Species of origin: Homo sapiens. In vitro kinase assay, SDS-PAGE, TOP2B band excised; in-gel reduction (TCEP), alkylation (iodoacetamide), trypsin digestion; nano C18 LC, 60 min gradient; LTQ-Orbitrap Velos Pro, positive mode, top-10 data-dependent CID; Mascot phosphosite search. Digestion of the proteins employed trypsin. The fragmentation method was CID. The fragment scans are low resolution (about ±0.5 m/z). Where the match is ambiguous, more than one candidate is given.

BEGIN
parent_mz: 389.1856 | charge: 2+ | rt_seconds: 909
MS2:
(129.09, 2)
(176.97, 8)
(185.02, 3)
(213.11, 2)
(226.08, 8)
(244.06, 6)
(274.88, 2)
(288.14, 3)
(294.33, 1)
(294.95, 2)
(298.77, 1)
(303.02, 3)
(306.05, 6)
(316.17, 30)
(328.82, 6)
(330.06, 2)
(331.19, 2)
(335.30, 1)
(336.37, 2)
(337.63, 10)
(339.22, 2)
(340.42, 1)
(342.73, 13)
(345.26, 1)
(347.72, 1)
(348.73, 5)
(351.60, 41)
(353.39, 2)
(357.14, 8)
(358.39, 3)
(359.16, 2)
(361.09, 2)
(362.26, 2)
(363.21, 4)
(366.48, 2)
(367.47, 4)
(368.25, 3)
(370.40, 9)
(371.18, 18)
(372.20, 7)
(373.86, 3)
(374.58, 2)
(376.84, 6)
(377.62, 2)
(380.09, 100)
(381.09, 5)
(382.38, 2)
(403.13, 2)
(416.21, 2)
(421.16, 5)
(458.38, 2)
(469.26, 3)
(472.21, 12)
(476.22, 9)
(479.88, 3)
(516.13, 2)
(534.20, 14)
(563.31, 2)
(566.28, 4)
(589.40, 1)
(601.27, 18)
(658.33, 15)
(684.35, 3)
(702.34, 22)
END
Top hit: DKLDETG (confidence 0.99)
Chemical formula: C31H52N8O15 | Matched intensity: 55% | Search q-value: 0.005
Annotated peaks: y_2 at 176.97, y_3 at 306.05, y_4 at 421.16, y_5 at 534.20, b_2 at 244.06, b_3 at 357.14, b_4 at 472.21, b_5 at 601.27, b_6 at 702.34, b_6++ at 351.60, y_3-H2O at 288.14, y_5-H2O at 516.13, b_2-H2O at 226.08, b_3-H2O at 339.22, b_6-H2O at 684.35, parent-H2O++ at 380.09